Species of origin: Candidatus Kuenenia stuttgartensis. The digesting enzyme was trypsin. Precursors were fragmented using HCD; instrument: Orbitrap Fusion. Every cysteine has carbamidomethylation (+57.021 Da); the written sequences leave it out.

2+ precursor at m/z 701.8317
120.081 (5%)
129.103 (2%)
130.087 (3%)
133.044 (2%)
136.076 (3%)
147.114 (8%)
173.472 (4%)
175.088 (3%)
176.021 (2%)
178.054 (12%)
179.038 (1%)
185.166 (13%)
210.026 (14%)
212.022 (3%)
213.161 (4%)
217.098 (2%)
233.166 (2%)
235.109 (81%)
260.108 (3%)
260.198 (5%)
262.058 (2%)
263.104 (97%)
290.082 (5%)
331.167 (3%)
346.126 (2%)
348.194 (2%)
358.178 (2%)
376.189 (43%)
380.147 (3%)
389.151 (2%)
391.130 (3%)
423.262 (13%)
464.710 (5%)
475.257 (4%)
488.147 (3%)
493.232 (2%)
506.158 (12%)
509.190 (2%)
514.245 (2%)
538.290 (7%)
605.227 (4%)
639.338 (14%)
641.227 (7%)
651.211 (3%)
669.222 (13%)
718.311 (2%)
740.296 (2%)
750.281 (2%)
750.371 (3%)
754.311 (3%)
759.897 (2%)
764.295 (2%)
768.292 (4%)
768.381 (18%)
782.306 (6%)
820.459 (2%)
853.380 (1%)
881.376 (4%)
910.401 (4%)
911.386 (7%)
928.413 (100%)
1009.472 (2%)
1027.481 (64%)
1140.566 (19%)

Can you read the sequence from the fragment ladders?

For the precursor at m/z 701.8317 in charge state 2+, the neutral mass is 1401.649 Da.

The y ladder begins at 19.018 (water plus a proton) and is read from the C-terminus:
y1 147.114: +128.096 = K
y2 260.198: +113.084 = L/I
y3 423.262: +163.064 = Y
y4 538.290: +115.028 = D
y5 639.338: +101.048 = T
y6 768.381: +129.043 = E
y7 928.413: +160.032 = C(+57.02)
y8 1027.481: +99.068 = V
y9 1140.566: +113.085 = L/I
Gap between the last y ion and the whole peptide (MH+): 262.09 = a gap consistent with D + F, or M + M

b ladder (N-terminus first), start = proton (1.007):
b2 263.104: +262.097 = a gap consistent with D + F, or M + M
b3 376.189: +113.085 = L/I
b4 475.257: +99.068 = V

That gives <gap 262.097>LVCETDYLK; these steps do not settle the rest. Leu and Ile weigh the same, so both are written L.

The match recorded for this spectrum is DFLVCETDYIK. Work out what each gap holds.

262.097: DF, 262.095 by calculation
Its calculated mass is 1401.649 Da, and the precursor gives 1401.649.

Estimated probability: 99%
Ions assigned: 928.41 is y7, 263.10 is b2, 235.11 is a2, 1027.48 is y8, 376.19 is b3, 1140.57 is y9, 768.38 is y6, 639.34 is y5, 185.17 is int. LV-CO, 423.26 is y3, 506.16 is int. CETD, 147.11 is y1, 538.29 is y4, 911.39 is y7-NH3, 290.08 is int. CE, 464.71 is y7^2+, 120.08 is immonium F, 260.20 is y2, 213.16 is int. LV, 910.40 is y7-H2O, 475.26 is b4, 380.15 is int. TDY, 260.11 is int. VC, 391.13 is int. CET, 136.08 is immonium Y, 130.09 is y1-NH3, 750.37 is y6-H2O, 129.10 is y1-H2O, 133.04 is immonium C(cam), 509.19 is int. ETDY, 1009.47 is y8-H2O, 514.25 is y8^2+, 348.19 is a3, 389.15 is int. VCE, 358.18 is b3-H2O, 346.13 is int. ETD, 493.23 is int. TDYI